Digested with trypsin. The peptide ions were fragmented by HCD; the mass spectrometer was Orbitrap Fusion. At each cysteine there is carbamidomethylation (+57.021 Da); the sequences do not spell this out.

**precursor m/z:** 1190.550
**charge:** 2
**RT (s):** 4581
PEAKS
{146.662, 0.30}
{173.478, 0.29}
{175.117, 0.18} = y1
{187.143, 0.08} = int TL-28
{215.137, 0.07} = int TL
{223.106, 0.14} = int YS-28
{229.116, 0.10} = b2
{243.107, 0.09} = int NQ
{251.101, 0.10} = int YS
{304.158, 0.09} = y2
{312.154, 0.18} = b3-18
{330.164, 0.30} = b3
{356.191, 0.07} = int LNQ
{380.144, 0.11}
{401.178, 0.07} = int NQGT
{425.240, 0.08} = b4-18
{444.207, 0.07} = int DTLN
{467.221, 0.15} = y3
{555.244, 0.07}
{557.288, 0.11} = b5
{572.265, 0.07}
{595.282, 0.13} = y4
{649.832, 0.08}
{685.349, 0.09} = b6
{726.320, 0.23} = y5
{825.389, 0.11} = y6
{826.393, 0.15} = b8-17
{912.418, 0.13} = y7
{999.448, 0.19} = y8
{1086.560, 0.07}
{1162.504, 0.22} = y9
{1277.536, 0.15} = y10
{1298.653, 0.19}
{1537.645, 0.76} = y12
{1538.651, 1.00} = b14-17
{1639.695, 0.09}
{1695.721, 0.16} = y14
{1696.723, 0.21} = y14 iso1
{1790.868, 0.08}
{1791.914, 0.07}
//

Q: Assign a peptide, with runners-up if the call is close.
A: IDTLNQGTPYDYSSVMQYER
Probability: 90%
Alternatives: none

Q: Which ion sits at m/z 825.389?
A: m/z: 825.389 | Ion: y6 | Description: the last 6 residues (VMQYER), charge 1+